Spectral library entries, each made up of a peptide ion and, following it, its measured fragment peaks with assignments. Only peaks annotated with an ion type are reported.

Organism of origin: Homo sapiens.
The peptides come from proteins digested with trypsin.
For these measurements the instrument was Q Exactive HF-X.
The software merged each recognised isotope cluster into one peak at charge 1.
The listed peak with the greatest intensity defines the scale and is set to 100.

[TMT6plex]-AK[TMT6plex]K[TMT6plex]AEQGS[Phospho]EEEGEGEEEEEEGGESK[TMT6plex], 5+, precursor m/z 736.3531
102.055	76	immonium E
115.050	4	int. GG
159.077	7	int. EG-CO
169.061	7	int. EG-H2O
187.071	35	int. EG
230.170	24	whole tag
231.098	11	int. EE-CO
241.082	55	int. EE-H2O
244.093	10	int. GEG
259.093	45	int. EE
298.104	13	int. EEG-H2O
316.114	10	int. EEG
370.125	13	int. EEE-H2O
376.276	48	y1
388.135	8	int. EEE
445.157	3	int. EEEG
463.308	100	y2
574.340	9	y3-H2O
592.351	22	y3
631.362	7	y4-H2O
649.373	36	y4
706.394	75	y5
817.427	6	y6-H2O
835.437	20	y6
964.479	5	y7
1086.758	5	b4
1215.803	11	b5
1343.863	8	b6
1400.884	6	b7
1469.906	17	b8-H3PO4
1598.947	21	b9-H3PO4
1727.992	28	b10-H3PO4
1825.968	15	b10
1857.035	48	b11-H3PO4
1914.057	34	b12-H3PO4
1955.010	25	b11
2012.032	17	b12
2043.098	74	b13-H3PO4
2100.120	62	b14-H3PO4
2113.075	8	a13
2141.075	49	b13
2180.081	5	b14-H2O
2198.096	30	b14
2229.163	78	b15-H3PO4
2299.145	11	a15
2309.124	7	b15-H2O
2327.140	53	b15
2358.203	56	b16-H3PO4
2438.173	9	b16-H2O
2456.182	36	b16
2487.246	31	b17-H3PO4
2567.215	5	b17-H2O
2585.224	18	b17
2616.288	15	b18-H3PO4
2714.268	7	b18
Match confidence: very strong